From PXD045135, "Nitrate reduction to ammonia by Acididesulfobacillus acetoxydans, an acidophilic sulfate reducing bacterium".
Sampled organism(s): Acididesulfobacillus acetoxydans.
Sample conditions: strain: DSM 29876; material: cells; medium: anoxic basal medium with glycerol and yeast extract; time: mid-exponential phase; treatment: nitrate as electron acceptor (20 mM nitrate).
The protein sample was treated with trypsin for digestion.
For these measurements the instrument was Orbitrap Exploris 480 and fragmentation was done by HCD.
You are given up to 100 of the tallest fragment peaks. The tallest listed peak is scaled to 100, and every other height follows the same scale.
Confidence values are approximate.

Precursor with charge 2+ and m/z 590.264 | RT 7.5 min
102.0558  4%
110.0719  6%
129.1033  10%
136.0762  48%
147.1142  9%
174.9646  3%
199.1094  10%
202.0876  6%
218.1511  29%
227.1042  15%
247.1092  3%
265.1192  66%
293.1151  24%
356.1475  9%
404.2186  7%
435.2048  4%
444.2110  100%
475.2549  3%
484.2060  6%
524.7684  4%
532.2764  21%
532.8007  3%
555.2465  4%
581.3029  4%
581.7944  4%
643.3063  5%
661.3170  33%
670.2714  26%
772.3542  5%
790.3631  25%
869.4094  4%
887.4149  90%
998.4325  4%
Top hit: YEPEEGAADAK (99%)
Modified residues: none; Calculated monoisotopic mass: 1178.5091 Da; Taxon: Acididesulfobacillus acetoxydans; Observed mass: 1178.513 Da
Fragment annotation: 444.21 [y9++] | 887.41 [y9+] | 265.12 [a2+] | 136.08 [Y immonium] | 661.32 [y7+] | 218.15 [y2+] | 790.36 [y8+] | 293.12 [b2+] | 532.28 [y6+] | 227.10 [internal EP] | 129.10 [y1-H2O+] | 199.11 [internal EP-CO] | 356.15 [internal EPE] | 147.11 [y1+] | 404.22 [y4+] | 484.21 [internal PEEGA] | 643.31 [y7-H2O+] | 772.35 [y8-H2O+] | 435.20 [y9-H2O++] | 102.06 [E immonium] | 555.25 [internal PEEGAA] | 869.41 [y9-H2O+] | 475.25 [y5+]